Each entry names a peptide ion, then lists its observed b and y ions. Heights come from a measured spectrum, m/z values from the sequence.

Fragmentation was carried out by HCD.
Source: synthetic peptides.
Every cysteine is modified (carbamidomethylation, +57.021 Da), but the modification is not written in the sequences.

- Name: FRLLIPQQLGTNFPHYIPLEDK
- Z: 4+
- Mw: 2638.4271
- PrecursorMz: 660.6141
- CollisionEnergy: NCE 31
m/z	I(rel)	Ion
147.113	15	y1
262.140	11	y2
370.745	7	b6^2
391.182	2	y3
434.774	5	b7^2
498.803	7	b8^2
530.345	23	b4
555.345	5	b9^2
556.293	9	y9^2
601.319	33	y5
642.684	4	b16^3
643.429	100	b5
666.342	16	y17^3
686.848	3	y11^2
714.403	6	y6
737.372	6	y12^2
765.883	40	y13^2
822.425	24	y14^2
831.460	3	y21^3
868.540	15	b7
877.467	16	y7
886.454	9	y15^2
996.599	10	b8
1014.525	5	y8
1111.578	13	y9

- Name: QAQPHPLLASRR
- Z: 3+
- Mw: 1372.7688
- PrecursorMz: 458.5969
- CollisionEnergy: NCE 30
m/z	I(rel)	Ion
175.119	17	y1
200.103	10	b2
245.148	1	y4^2
301.690	1	y5^2
328.162	4	b3
358.232	1	y6^2
406.759	72	y7^2
418.252	2	y3
475.288	21	y8^2
489.289	4	y4
523.815	100	y9^2
587.844	15	y10^2
600.336	2	b11^2
602.373	4	y5
623.362	12	y11^2
715.457	2	y6
812.510	15	y7

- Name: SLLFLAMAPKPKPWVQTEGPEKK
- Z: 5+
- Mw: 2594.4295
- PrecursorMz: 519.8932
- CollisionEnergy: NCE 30
m/z	I(rel)	Ion
147.113	16	y1
201.123	62	b2
251.155	4	y4^2
275.208	11	y2
279.666	8	y5^2
314.207	9	b3
508.275	5	y9^2
558.325	19	y5
583.661	13	y15^3
607.340	17	y16^3
649.841	11	y11^2
651.021	23	y17^3
674.700	86	y18^3
687.367	4	y6
712.394	100	y19^3
761.417	40	y20^3
762.414	32	y13^2
788.415	15	y7
874.988	33	y15^2
910.507	11	y16^2
916.473	8	y8
976.027	10	y17^2
1011.546	3	y18^2
1015.542	5	y9
1298.674	4	y11

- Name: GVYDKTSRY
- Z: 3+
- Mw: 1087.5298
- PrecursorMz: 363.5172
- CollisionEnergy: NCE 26
m/z	I(rel)	Ion
157.097	9	b2
182.081	1	y1
263.635	1	y4^2
327.682	15	y5^2
338.182	1	y2
376.185	5	b7^2
385.196	24	y6^2
425.214	7	y3
466.727	100	y7^2
516.261	1	y8^2
526.262	27	y4
654.357	16	y5
751.362	1	b7
769.384	12	y6

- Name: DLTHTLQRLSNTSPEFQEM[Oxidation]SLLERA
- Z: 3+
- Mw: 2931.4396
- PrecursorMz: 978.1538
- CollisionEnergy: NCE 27
m/z	I(rel)	Ion
246.156	18	y2
375.199	13	y3
467.225	14	b4
488.283	18	y4
568.273	14	b5
583.320	20	b10^2
620.306	13	y10^2
690.865	35	b12^2
733.353	100	y12^2
734.381	93	b13^2
835.434	19	y7
847.429	67	b15^2
920.963	20	b16^2
984.992	26	b17^2
1049.514	15	b18^2
1092.535	21	y9
1183.094	24	y20^2
1233.618	27	y21^2
1302.148	20	y22^2

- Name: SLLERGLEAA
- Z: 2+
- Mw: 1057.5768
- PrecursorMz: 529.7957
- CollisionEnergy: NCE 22
m/z	I(rel)	Ion
161.092	60	y2
201.123	52	b2
290.135	13	y3
314.207	12	b3
429.738	25	y8^2
443.250	3	b4
449.753	41	b8^2
460.240	3	y5
485.272	73	b9^2
486.280	3	y9^2
599.351	8	b5
616.341	7	y6
745.384	33	y7
769.457	42	b7
858.468	98	y8
898.499	100	b8
969.536	15	b9

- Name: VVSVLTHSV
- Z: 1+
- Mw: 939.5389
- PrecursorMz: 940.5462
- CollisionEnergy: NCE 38
m/z	I(rel)	Ion
199.144	80	b2
205.118	9	y2
286.176	100	b3
342.177	70	y3
385.245	9	b4
443.225	24	y4
498.329	6	b5

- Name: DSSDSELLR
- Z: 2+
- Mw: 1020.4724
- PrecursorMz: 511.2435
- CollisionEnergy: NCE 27
m/z	I(rel)	Ion
175.119	18	y1
203.066	62	b2
288.203	16	y2
290.098	6	b3
309.184	1	y5^2
366.698	1	y6^2
401.287	24	y3
405.125	6	b4
410.214	7	y7^2
453.730	4	y8^2
492.157	3	b5
530.330	22	y4
617.362	63	y5
621.200	1	b6
732.389	57	y6
734.284	2	b7
819.421	100	y7
847.368	1	b8
906.453	2	y8